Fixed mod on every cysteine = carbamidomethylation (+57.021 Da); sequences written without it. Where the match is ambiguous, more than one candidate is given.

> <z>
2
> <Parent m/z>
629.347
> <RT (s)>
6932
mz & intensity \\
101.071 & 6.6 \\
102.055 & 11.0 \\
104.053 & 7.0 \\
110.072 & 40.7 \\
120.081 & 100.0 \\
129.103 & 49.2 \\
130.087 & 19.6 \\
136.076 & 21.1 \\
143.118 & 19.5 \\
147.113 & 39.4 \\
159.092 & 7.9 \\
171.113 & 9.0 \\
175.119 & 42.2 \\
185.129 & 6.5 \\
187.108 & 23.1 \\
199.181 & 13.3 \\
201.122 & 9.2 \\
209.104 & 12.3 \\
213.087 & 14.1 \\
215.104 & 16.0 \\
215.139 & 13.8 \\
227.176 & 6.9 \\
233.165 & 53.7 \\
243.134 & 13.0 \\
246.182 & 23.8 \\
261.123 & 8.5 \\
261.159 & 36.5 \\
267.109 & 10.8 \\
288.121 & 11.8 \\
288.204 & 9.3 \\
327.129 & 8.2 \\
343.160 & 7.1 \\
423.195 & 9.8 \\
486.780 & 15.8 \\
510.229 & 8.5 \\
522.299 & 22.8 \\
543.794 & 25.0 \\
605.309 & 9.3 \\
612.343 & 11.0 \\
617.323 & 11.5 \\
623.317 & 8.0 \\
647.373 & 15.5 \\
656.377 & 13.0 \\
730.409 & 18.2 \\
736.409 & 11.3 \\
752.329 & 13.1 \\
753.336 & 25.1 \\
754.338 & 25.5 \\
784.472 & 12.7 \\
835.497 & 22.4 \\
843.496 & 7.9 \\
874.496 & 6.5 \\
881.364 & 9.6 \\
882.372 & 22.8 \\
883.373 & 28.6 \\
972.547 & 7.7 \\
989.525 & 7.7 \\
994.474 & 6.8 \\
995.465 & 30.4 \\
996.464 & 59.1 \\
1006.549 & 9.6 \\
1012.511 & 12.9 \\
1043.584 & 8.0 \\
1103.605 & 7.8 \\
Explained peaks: y1 147.113, y2 246.182, y4 522.299, y7 835.497, y8 972.547, y8^2 486.780, y9 1043.584, b2 215.104, b4 423.195, b5 510.229, b6 623.317, b7 736.409, b9 1012.511, y1-18 129.103, y1-17 130.087, b6-18 605.309, a2 187.108, E immonium 102.055, H immonium 110.072, F immonium 120.081
Plausible peptides:
- DVAHSIIFEVK | 99%
Formula: C58H92N14O17; Protein: Ubiquitin-like modifier-activating enzyme ATG7 (ATG7, O95352); Protein positions: 278-288; Measured neutral mass: 1256.679 Da; Order taken from the database: D1-V2, F8-E9

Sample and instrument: Taxon: Homo sapiens. Sample details: material: brain tissue; clinical group: idiopathic Parkinson's disease. Proteins were subjected to digestion with trypsin. Recorded with HCD fragmentation (instrument: Q Exactive HF).